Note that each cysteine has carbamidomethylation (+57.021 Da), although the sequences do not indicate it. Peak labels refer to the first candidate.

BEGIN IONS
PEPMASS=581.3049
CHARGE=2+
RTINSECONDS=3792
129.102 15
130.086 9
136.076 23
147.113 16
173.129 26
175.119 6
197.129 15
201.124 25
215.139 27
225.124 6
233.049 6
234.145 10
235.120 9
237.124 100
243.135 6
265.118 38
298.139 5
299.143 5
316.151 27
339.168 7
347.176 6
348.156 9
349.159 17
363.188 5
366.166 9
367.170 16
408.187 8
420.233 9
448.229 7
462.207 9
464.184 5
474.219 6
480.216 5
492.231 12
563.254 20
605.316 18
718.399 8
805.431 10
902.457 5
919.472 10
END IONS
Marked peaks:
215.139 → a2+
605.316 → y5+
147.113 → y1+
129.102 → y1-H2O+
492.231 → y4+
234.145 → y2+
805.431 → y7+
919.472 → y8+
130.086 → y1-NH3+
718.399 → y6+
339.168 → b3-H2O+
225.124 → b2-H2O+
474.219 → y4-H2O+
243.135 → b2+
363.188 → y3+
Best hit: ELNSLIEESK (prob. 0.99)
Chemical formula: C49H84N12O20
Monoisotopic mass: 1160.5925 Da
Intensity explained: 29%
Cleavages seen: 8 of 9
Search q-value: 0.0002
Protein match: E3 SUMO-protein ligase RanBP2 (A0A8R2M252)
Protein's organism: Bombyx mori

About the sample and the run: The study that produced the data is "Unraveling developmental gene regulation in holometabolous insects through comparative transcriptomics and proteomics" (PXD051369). Sample organism: Bombyx mori. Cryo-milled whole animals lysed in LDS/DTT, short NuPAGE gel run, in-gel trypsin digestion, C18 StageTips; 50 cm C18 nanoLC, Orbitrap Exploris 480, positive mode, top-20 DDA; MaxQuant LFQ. Recorded for this sample: material: whole animal; time: egg, freshly laid (white); stage: egg. Digestion of the proteins employed trypsin. Fragmentation was carried out by HCD, with Orbitrap Exploris 480 as the instrument.